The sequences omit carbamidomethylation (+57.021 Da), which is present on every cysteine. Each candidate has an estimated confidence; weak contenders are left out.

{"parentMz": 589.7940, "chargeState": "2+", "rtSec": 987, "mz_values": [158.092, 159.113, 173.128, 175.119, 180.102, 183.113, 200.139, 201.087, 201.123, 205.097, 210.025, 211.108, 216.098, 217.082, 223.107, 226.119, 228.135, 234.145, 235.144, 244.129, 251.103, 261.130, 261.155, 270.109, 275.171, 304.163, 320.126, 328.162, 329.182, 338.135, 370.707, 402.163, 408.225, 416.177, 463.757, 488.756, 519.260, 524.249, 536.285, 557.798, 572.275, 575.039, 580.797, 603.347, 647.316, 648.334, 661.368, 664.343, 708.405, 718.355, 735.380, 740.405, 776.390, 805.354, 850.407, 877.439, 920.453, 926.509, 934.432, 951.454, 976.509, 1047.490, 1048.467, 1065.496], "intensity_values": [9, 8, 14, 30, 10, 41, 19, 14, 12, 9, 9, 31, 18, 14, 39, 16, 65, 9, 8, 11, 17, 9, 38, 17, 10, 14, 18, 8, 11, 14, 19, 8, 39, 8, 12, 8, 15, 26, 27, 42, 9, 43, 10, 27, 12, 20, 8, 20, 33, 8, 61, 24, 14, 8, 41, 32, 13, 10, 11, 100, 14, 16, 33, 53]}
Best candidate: INTDAQQFNK (very strong, 99%)
Formula: C50H79N15O18 | Mass error: +0.6 ppm | Bonds covered: 8 of 9 | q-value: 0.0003 | Measured neutral mass: 1177.573 Da
Assigned peaks:
m/z 200.139: a2
m/z 211.108: b2-NH3
m/z 216.098: internal-NT
m/z 217.082: internal-TD
m/z 228.135: b2
m/z 244.129: y2-NH3
m/z 261.155: y2
m/z 328.162: internal-AQQ
m/z 329.182: b3
m/z 402.163: internal-NTDA
m/z 408.225: y3
m/z 416.177: internal-TDAQ
m/z 519.260: y4-NH3
m/z 524.249: y9-H2O++
m/z 536.285: y4
m/z 647.316: y5-NH3
m/z 664.343: y5
m/z 718.355: y6-NH3
m/z 735.380: y6
m/z 850.407: y7
m/z 934.432: y8-NH3
m/z 951.454: y8
m/z 1047.490: y9-H2O
m/z 1048.467: y9-NH3
m/z 1065.496: y9

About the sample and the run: Taxon: Nicotiana benthamiana. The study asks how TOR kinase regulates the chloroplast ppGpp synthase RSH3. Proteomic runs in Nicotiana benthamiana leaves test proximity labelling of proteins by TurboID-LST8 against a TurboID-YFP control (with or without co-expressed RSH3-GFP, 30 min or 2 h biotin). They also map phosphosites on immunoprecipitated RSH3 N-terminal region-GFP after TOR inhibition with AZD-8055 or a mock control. Experimental condition: material: leaf; treatment: biotin labelling; time: 2 h; extract: streptavidin enrichment of biotinylated proteins. The protein sample was treated with trypsin for digestion. The mass spectrometer used was Q Exactive, with HCD as the fragmentation method.